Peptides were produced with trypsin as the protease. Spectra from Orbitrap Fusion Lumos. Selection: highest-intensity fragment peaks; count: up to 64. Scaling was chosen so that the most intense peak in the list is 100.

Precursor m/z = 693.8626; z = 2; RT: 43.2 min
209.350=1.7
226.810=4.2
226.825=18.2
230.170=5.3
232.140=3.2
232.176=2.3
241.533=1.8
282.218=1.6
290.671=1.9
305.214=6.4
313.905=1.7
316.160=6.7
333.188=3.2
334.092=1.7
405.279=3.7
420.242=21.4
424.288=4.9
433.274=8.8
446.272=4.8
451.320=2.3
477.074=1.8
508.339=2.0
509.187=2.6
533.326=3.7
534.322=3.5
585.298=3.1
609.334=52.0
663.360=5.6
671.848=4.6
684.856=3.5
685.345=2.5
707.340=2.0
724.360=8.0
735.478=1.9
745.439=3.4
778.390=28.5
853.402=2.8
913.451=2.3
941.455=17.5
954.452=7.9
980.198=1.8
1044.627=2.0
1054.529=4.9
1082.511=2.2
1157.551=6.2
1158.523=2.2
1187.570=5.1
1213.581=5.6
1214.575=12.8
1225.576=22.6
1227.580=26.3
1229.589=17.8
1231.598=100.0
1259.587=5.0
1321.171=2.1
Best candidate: [TMTpro]-QTEDYITGR, probability 0.99
Modified residues: a TMTpro tag on the N-terminus
Theoretical neutral mass: 1385.7111 Da
Precursor error: -0.4 ppm
Bonds covered: 7 of 8
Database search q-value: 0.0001
Residues the ladder does not order: G8-R9
Marked peaks: 232.140 = y(2) | 305.214 = tag ion | 316.160 = y(3)-NH3 | 333.188 = y(3) | 405.279 = a(1) | 433.274 = b(1) | 446.272 = y(4) | 509.187 = int TEDY | 534.322 = b(2) | 609.334 = y(5) | 663.360 = b(3) | 684.856 = precursor-H2O++ | 685.345 = precursor-NH3++ | 707.340 = y(6)-NH3 | 724.360 = y(6) | 778.390 = b(4) | 853.402 = y(7) | 913.451 = a(5) | 941.455 = b(5) | 954.452 = y(8) | 1054.529 = b(6)